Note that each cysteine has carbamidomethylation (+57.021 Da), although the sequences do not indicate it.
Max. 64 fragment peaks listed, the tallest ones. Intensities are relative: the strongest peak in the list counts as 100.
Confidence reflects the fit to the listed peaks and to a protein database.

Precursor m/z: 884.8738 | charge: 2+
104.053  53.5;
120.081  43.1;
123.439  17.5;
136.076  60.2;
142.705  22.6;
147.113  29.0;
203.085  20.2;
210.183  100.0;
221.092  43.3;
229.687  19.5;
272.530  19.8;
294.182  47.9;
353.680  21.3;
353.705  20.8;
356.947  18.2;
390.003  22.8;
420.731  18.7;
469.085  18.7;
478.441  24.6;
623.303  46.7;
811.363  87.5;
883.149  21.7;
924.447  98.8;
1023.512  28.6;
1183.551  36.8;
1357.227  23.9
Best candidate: YGMSM(+15.99)CVLGMAEEFK (prob. 80%); or YGM(+15.99)SMCVLGMAEEFK (prob. 20%)
The doubt is over which residue is modified.
Observed mass: 1767.733 Da
Assignments, taking the likeliest candidate: 147.11 y1; 294.18 y2; 623.30 y5; 811.36 y7; 924.45 y8; 1023.51 y9; 1183.55 y10; 221.09 b2; 203.09 b2-H2O; 104.05 imm(M); 120.08 imm(F); 136.08 imm(Y)

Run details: Tissues lysed in SDT buffer with sonication and heating, FASP with urea, iodoacetamide alkylation, trypsin digestion, desalting; nanoLC C18 (25 cm) 90 min gradient, Q Exactive HF positive mode, data-dependent top-15; spectral counting. Experimental condition: organism: Phyllorhiza punctata; material: mantle; setting: aquarium-maintained adults. The digestion used trypsin. Source instrument: Q Exactive HF.